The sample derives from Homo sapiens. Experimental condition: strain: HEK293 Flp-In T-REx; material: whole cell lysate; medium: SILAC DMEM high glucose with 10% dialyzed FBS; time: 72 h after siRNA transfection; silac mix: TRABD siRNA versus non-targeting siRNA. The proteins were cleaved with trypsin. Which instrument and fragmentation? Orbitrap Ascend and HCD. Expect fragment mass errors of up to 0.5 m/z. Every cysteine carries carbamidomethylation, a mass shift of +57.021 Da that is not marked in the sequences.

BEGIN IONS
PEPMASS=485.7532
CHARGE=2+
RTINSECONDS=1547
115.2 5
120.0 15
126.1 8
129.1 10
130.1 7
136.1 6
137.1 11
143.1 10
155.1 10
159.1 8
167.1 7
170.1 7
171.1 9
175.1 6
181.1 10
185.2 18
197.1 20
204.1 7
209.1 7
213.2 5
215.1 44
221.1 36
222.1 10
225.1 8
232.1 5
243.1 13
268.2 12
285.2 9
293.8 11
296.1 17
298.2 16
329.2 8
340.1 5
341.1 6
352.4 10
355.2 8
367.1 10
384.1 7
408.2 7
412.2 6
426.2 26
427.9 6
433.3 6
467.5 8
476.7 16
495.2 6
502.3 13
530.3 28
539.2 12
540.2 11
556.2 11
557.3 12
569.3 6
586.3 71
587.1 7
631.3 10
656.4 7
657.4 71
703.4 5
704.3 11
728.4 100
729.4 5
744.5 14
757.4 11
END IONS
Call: ELAACQLR(+10.01)
P(correct): 0.99
Chemical formula: C33[13C]6H69N9[15N]4O13S
Mass error: -2.3 ppm
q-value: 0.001
Protein: Kinesin-1 heavy chain (KIF5B, P33176)
Position in protein: 628-635
Taxon: Homo sapiens
Interpreted peaks:
- y1-H2O, 167.1
- y1, 185.2
- a2, 215.1
- b2-H2O, 225.1
- b2, 243.1
- y4++, 293.8
- b3-H2O, 296.1
- y2, 298.2
- y5++, 329.2
- b4-H2O, 367.1
- y3-H2O, 408.2
- y3, 426.2
- p-H2O++, 476.7
- y4-NH3, 569.3
- y4, 586.3
- y4 13C, 587.1
- y5, 657.4
- y6, 728.4
- y6 13C, 729.4